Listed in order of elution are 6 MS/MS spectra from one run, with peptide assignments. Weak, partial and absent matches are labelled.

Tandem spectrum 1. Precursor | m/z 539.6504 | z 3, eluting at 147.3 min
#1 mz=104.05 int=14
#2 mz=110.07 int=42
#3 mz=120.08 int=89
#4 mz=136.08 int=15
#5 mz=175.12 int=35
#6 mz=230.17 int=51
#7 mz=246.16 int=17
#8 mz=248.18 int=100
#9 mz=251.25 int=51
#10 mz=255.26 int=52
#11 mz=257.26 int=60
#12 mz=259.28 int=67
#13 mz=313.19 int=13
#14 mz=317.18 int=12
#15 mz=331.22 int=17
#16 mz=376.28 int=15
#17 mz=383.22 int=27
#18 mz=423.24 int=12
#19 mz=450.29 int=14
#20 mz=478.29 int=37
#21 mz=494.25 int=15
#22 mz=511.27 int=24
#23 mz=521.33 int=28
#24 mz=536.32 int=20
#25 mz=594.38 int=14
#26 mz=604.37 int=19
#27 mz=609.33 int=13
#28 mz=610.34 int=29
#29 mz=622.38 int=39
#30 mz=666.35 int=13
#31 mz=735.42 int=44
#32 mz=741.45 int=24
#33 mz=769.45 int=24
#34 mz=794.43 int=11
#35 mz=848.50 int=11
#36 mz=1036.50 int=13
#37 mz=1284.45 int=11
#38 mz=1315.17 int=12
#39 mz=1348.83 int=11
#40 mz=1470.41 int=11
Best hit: K[TMT6plex]YTFIAQLFTR - high, 95%
Modifications: a TMT 6/10/11-plex tag on K1
Chemical formula: C75[13C]4H122N17[15N]O18
Share of listed intensity explained: 39%
Order not fixed by the main ion series: K1-Y2, A6-Q7, F9-T10
Fragment assignments:
#1 mz=104.05 int=14 [?]
#2 mz=110.07 int=42 [?]
#3 mz=120.08 int=89 [imm. F]
#4 mz=136.08 int=15 [imm. Y]
#5 mz=175.12 int=35 [y1]
#6 mz=230.17 int=51 [tag ion]
#7 mz=246.16 int=17 [?]
#8 mz=248.18 int=100 [?]
#9 mz=251.25 int=51 [?]
#10 mz=255.26 int=52 [?]
#11 mz=257.26 int=60 [?]
#12 mz=259.28 int=67 [?]
#13 mz=313.19 int=13 [int IAQ]
#14 mz=317.18 int=12 [?]
#15 mz=331.22 int=17 [?]
#16 mz=376.28 int=15 [?]
#17 mz=383.22 int=27 [?]
#18 mz=423.24 int=12 [y3]
#19 mz=450.29 int=14 [?]
#20 mz=478.29 int=37 [?]
#21 mz=494.25 int=15 [?]
#22 mz=511.27 int=24 [?]
#23 mz=521.33 int=28 [b2]
#24 mz=536.32 int=20 [y4]
#25 mz=594.38 int=14 [a3]
#26 mz=604.37 int=19 [b3-18]
#27 mz=609.33 int=13 [?]
#28 mz=610.34 int=29 [?]
#29 mz=622.38 int=39 [b3]
#30 mz=666.35 int=13 [?]
#31 mz=735.42 int=44 [y6]
#32 mz=741.45 int=24 [a4]
#33 mz=769.45 int=24 [b4]
#34 mz=794.43 int=11 [?]
#35 mz=848.50 int=11 [y7]
#36 mz=1036.50 int=13 [?]
#37 mz=1284.45 int=11 [?]
#38 mz=1315.17 int=12 [?]
#39 mz=1348.83 int=11 [?]
#40 mz=1470.41 int=11 [?]

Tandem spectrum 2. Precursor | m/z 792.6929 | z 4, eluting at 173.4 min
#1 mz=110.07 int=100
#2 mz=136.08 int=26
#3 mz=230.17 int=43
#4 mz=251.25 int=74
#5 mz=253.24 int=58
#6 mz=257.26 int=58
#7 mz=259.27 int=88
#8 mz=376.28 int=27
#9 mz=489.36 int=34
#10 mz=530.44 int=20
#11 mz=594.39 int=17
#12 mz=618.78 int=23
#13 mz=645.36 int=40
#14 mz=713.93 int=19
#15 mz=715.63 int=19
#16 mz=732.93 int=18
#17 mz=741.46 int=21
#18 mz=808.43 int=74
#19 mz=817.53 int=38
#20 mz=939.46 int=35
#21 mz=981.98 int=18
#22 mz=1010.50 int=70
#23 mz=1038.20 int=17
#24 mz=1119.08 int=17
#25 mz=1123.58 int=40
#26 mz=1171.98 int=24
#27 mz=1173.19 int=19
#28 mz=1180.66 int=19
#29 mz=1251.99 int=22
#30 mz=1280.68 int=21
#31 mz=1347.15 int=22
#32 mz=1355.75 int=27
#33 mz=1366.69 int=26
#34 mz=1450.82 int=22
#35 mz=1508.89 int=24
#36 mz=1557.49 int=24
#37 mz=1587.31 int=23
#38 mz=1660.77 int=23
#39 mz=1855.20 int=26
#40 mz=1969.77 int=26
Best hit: [TMT6plex]-VNMAYMAIVGSHAIN[Deamidated]GVAAIHSQIIK[TMT6plex] - high, 90%
Modifications: a TMT 6/10/11-plex tag on the N-terminus, deamidation on N15 and a TMT 6/10/11-plex tag on K26
Chemical formula: C136[13C]8H237N35[15N]2O38S2
Share of listed intensity explained: 43%
Order not fixed by the main ion series: V1-A4, V9-S11, H12-H21, S22-I24
Fragment assignments:
#1 mz=110.07 int=100 [imm. H]
#2 mz=136.08 int=26 [imm. Y]
#3 mz=230.17 int=43 [tag ion]
#4 mz=251.25 int=74 [?]
#5 mz=253.24 int=58 [?]
#6 mz=257.26 int=58 [?]
#7 mz=259.27 int=88 [?]
#8 mz=376.28 int=27 [y1]
#9 mz=489.36 int=34 [y2]
#10 mz=530.44 int=20 [?]
#11 mz=594.39 int=17 [?]
#12 mz=618.78 int=23 [?]
#13 mz=645.36 int=40 [b4]
#14 mz=713.93 int=19 [?]
#15 mz=715.63 int=19 [?]
#16 mz=732.93 int=18 [?]
#17 mz=741.46 int=21 [?]
#18 mz=808.43 int=74 [b5]
#19 mz=817.53 int=38 [y5]
#20 mz=939.46 int=35 [b6]
#21 mz=981.98 int=18 [?]
#22 mz=1010.50 int=70 [b7]
#23 mz=1038.20 int=17 [?]
#24 mz=1119.08 int=17 [?]
#25 mz=1123.58 int=40 [b8]
#26 mz=1171.98 int=24 [?]
#27 mz=1173.19 int=19 [?]
#28 mz=1180.66 int=19 [y21^2]
#29 mz=1251.99 int=22 [?]
#30 mz=1280.68 int=21 [?]
#31 mz=1347.15 int=22 [?]
#32 mz=1355.75 int=27 [?]
#33 mz=1366.69 int=26 [b11]
#34 mz=1450.82 int=22 [?]
#35 mz=1508.89 int=24 [?]
#36 mz=1557.49 int=24 [?]
#37 mz=1587.31 int=23 [?]
#38 mz=1660.77 int=23 [?]
#39 mz=1855.20 int=26 [?]
#40 mz=1969.77 int=26 [?]

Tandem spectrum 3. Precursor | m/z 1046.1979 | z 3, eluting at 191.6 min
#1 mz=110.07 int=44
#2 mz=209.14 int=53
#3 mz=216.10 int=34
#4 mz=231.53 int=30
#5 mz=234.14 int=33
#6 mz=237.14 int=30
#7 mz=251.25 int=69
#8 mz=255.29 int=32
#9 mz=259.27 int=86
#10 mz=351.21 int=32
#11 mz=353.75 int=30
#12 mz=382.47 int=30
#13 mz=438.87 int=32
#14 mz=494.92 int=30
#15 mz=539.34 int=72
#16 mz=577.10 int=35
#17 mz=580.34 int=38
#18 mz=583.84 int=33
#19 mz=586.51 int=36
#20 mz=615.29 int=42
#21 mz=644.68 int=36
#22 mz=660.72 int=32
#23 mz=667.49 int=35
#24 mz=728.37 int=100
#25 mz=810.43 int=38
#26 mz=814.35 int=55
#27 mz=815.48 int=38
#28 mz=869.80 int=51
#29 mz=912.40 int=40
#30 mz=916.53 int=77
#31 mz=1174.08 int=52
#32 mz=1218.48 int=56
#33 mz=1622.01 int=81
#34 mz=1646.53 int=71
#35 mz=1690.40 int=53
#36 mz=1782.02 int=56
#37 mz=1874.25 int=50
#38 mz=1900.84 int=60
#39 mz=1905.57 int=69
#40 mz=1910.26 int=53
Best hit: HVYSQLPFVWTNPYNTC[Carbamidomethyl]ITYIYK[TMT6plex] - high, 90%
Modifications: carbamidomethylation on C17 and a TMT 6/10/11-plex tag on K23
Chemical formula: C147[13C]4H215N32[15N]O38S
Share of listed intensity explained: 24%
Order not fixed by the main ion series: H1-V2, Y3-Q5, P7-I18, Y20-I21, Y22-K23
Fragment assignments:
#1 mz=110.07 int=44 [imm. H]
#2 mz=209.14 int=53 [a2]
#3 mz=216.10 int=34 [?]
#4 mz=231.53 int=30 [?]
#5 mz=234.14 int=33 [?]
#6 mz=237.14 int=30 [b2]
#7 mz=251.25 int=69 [?]
#8 mz=255.29 int=32 [?]
#9 mz=259.27 int=86 [?]
#10 mz=351.21 int=32 [?]
#11 mz=353.75 int=30 [?]
#12 mz=382.47 int=30 [?]
#13 mz=438.87 int=32 [?]
#14 mz=494.92 int=30 [?]
#15 mz=539.34 int=72 [y2]
#16 mz=577.10 int=35 [?]
#17 mz=580.34 int=38 [?]
#18 mz=583.84 int=33 [?]
#19 mz=586.51 int=36 [?]
#20 mz=615.29 int=42 [b5]
#21 mz=644.68 int=36 [?]
#22 mz=660.72 int=32 [?]
#23 mz=667.49 int=35 [?]
#24 mz=728.37 int=100 [b6]
#25 mz=810.43 int=38 [?]
#26 mz=814.35 int=55 [?]
#27 mz=815.48 int=38 [y4]
#28 mz=869.80 int=51 [?]
#29 mz=912.40 int=40 [?]
#30 mz=916.53 int=77 [y5]
#31 mz=1174.08 int=52 [?]
#32 mz=1218.48 int=56 [?]
#33 mz=1622.01 int=81 [?]
#34 mz=1646.53 int=71 [?]
#35 mz=1690.40 int=53 [?]
#36 mz=1782.02 int=56 [?]
#37 mz=1874.25 int=50 [?]
#38 mz=1900.84 int=60 [?]
#39 mz=1905.57 int=69 [?]
#40 mz=1910.26 int=53 [?]

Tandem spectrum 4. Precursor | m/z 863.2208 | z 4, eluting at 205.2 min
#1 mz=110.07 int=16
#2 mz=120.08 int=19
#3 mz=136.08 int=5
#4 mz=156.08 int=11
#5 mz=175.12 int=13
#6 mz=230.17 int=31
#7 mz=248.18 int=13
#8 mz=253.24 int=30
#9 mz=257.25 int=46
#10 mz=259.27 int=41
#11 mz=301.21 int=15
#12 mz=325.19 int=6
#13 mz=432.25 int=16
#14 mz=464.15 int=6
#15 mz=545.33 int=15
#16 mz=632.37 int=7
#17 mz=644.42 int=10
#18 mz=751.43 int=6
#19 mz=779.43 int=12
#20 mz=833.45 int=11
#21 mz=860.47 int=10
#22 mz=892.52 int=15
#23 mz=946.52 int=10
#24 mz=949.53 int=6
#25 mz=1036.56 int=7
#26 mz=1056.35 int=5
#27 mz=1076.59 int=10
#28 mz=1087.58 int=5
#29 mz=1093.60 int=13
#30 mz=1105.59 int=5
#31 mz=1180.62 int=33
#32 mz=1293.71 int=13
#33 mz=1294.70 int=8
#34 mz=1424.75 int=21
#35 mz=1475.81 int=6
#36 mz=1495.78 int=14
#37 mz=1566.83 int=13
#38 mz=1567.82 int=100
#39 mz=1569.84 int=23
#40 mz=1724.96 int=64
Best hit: [TMT6plex]-STLITDGSTPINLFNTAN[Deamidated]GLIGGMMPAK[TMT6plex]R - very low, 30%; [TMT6plex]-STLITDGSTPINLFNTANGLIGGMMPAK[TMT6plex]R selected as M+1 - very low, 10%; [TMT6plex]-STLITDGSTPIN[Deamidated]LFNTANGLIGGMMPAK[TMT6plex]R - very low, 10%; [TMT6plex]-STLITDGSTPINLFN[Deamidated]TANGLIGGMMPAK[TMT6plex]R - very low, 10%
The 1 Da shift has two readings: isotope or deamidation.
Fragment assignments, taking the likeliest candidate:
#1 mz=110.07 int=16 [?]
#2 mz=120.08 int=19 [imm. F]
#3 mz=136.08 int=5 [?]
#4 mz=156.08 int=11 [?]
#5 mz=175.12 int=13 [y1]
#6 mz=230.17 int=31 [tag ion]
#7 mz=248.18 int=13 [?]
#8 mz=253.24 int=30 [?]
#9 mz=257.25 int=46 [?]
#10 mz=259.27 int=41 [?]
#11 mz=301.21 int=15 [?]
#12 mz=325.19 int=6 [?]
#13 mz=432.25 int=16 [?]
#14 mz=464.15 int=6 [?]
#15 mz=545.33 int=15 [?]
#16 mz=632.37 int=7 [?]
#17 mz=644.42 int=10 [b4]
#18 mz=751.43 int=6 [?]
#19 mz=779.43 int=12 [?]
#20 mz=833.45 int=11 [?]
#21 mz=860.47 int=10 [?]
#22 mz=892.52 int=15 [?]
#23 mz=946.52 int=10 [?]
#24 mz=949.53 int=6 [?]
#25 mz=1036.56 int=7 [?]
#26 mz=1056.35 int=5 [?]
#27 mz=1076.59 int=10 [y8]
#28 mz=1087.58 int=5 [b9-18]
#29 mz=1093.60 int=13 [?]
#30 mz=1105.59 int=5 [b9]
#31 mz=1180.62 int=33 [?]
#32 mz=1293.71 int=13 [?]
#33 mz=1294.70 int=8 [?]
#34 mz=1424.75 int=21 [?]
#35 mz=1475.81 int=6 [?]
#36 mz=1495.78 int=14 [?]
#37 mz=1566.83 int=13 [?]
#38 mz=1567.82 int=100 [?]
#39 mz=1569.84 int=23 [?]
#40 mz=1724.96 int=64 [?]

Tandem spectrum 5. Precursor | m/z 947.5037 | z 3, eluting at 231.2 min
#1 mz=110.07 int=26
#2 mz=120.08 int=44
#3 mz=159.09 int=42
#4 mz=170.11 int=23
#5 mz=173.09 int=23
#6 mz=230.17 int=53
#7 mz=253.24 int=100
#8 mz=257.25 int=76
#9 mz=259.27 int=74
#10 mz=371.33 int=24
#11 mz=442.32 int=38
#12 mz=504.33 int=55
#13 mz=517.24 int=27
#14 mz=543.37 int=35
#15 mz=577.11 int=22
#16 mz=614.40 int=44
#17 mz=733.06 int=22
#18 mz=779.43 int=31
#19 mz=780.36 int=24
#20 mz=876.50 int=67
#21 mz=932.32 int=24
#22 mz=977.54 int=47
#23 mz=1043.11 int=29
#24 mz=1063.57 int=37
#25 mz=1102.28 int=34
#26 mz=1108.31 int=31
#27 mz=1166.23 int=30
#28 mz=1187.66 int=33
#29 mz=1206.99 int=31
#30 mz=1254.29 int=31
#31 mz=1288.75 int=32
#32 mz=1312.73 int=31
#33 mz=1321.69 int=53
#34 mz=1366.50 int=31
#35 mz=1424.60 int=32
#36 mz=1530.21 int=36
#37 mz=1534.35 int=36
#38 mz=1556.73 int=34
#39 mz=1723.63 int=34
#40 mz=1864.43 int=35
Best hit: [TMT6plex]-LVTAFDTVEDFWGLYNHVQK[TMT6plex] - moderate, 80%
Fragment assignments:
#1 mz=110.07 int=26 [imm. H]
#2 mz=120.08 int=44 [imm. F]
#3 mz=159.09 int=42 [imm. W]
#4 mz=170.11 int=23 [?]
#5 mz=173.09 int=23 [?]
#6 mz=230.17 int=53 [tag ion]
#7 mz=253.24 int=100 [?]
#8 mz=257.25 int=76 [?]
#9 mz=259.27 int=74 [?]
#10 mz=371.33 int=24 [?]
#11 mz=442.32 int=38 [b2]
#12 mz=504.33 int=55 [y2]
#13 mz=517.24 int=27 [?]
#14 mz=543.37 int=35 [b3]
#15 mz=577.11 int=22 [?]
#16 mz=614.40 int=44 [b4]
#17 mz=733.06 int=22 [?]
#18 mz=779.43 int=31 [?]
#19 mz=780.36 int=24 [?]
#20 mz=876.50 int=67 [b6]
#21 mz=932.32 int=24 [?]
#22 mz=977.54 int=47 [b7]
#23 mz=1043.11 int=29 [?]
#24 mz=1063.57 int=37 [?]
#25 mz=1102.28 int=34 [?]
#26 mz=1108.31 int=31 [?]
#27 mz=1166.23 int=30 [?]
#28 mz=1187.66 int=33 [y8]
#29 mz=1206.99 int=31 [?]
#30 mz=1254.29 int=31 [?]
#31 mz=1288.75 int=32 [?]
#32 mz=1312.73 int=31 [?]
#33 mz=1321.69 int=53 [?]
#34 mz=1366.50 int=31 [?]
#35 mz=1424.60 int=32 [?]
#36 mz=1530.21 int=36 [?]
#37 mz=1534.35 int=36 [?]
#38 mz=1556.73 int=34 [?]
#39 mz=1723.63 int=34 [?]
#40 mz=1864.43 int=35 [?]

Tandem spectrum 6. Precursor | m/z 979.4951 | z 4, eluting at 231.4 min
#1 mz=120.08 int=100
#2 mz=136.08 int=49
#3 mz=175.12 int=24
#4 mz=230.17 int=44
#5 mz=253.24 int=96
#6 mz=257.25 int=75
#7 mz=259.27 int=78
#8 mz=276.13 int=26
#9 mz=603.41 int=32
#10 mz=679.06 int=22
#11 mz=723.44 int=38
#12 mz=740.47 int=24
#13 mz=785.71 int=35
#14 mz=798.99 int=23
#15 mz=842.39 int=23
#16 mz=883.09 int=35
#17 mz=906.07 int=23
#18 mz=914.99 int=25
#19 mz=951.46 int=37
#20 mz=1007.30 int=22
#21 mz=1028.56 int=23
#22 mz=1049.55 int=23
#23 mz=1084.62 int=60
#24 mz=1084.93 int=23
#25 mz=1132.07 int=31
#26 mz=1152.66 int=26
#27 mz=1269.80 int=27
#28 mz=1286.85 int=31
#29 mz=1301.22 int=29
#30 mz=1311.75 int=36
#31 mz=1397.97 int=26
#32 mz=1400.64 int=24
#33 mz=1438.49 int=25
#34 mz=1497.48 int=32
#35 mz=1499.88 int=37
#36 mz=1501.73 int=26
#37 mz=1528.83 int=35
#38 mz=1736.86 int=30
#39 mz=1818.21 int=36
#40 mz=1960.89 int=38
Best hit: FQSSAVM[Oxidation]ALQEASEAYLVGLFEDTNLC[Carbamidomethyl]AIHAK[TMT6plex]R - low, 60%
Fragment assignments:
#1 mz=120.08 int=100 [imm. F]
#2 mz=136.08 int=49 [imm. Y]
#3 mz=175.12 int=24 [y1]
#4 mz=230.17 int=44 [tag ion]
#5 mz=253.24 int=96 [?]
#6 mz=257.25 int=75 [?]
#7 mz=259.27 int=78 [?]
#8 mz=276.13 int=26 [b2]
#9 mz=603.41 int=32 [y3]
#10 mz=679.06 int=22 [?]
#11 mz=723.44 int=38 [y4-17]
#12 mz=740.47 int=24 [y4]
#13 mz=785.71 int=35 [?]
#14 mz=798.99 int=23 [?]
#15 mz=842.39 int=23 [?]
#16 mz=883.09 int=35 [?]
#17 mz=906.07 int=23 [?]
#18 mz=914.99 int=25 [?]
#19 mz=951.46 int=37 [b9]
#20 mz=1007.30 int=22 [?]
#21 mz=1028.56 int=23 [?]
#22 mz=1049.55 int=23 [?]
#23 mz=1084.62 int=60 [y7]
#24 mz=1084.93 int=23 [?]
#25 mz=1132.07 int=31 [?]
#26 mz=1152.66 int=26 [?]
#27 mz=1269.80 int=27 [?]
#28 mz=1286.85 int=31 [?]
#29 mz=1301.22 int=29 [?]
#30 mz=1311.75 int=36 [y9]
#31 mz=1397.97 int=26 [?]
#32 mz=1400.64 int=24 [?]
#33 mz=1438.49 int=25 [?]
#34 mz=1497.48 int=32 [?]
#35 mz=1499.88 int=37 [?]
#36 mz=1501.73 int=26 [?]
#37 mz=1528.83 int=35 [?]
#38 mz=1736.86 int=30 [?]
#39 mz=1818.21 int=36 [?]
#40 mz=1960.89 int=38 [?]

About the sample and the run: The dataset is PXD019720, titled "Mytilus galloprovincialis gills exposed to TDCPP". Biological source: Mytilus galloprovincialis. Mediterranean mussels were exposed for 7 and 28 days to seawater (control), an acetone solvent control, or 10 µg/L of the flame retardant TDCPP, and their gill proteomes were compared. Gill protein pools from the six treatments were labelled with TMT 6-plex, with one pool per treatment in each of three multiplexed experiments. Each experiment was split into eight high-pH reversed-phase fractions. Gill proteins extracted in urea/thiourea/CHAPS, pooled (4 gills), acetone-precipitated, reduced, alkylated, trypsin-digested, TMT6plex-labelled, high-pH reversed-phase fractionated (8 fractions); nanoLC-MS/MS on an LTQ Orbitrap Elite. Sample conditions: run type: fraction series; material: gills; mixed conditions: control, solvent control (acetone) and TDCPP 10 µg/L at 7 and 28 days; extract: high pH reversed-phase peptide fraction; fraction: fraction 8. Protein cleavage by trypsin. Instrument | LTQ Orbitrap Elite.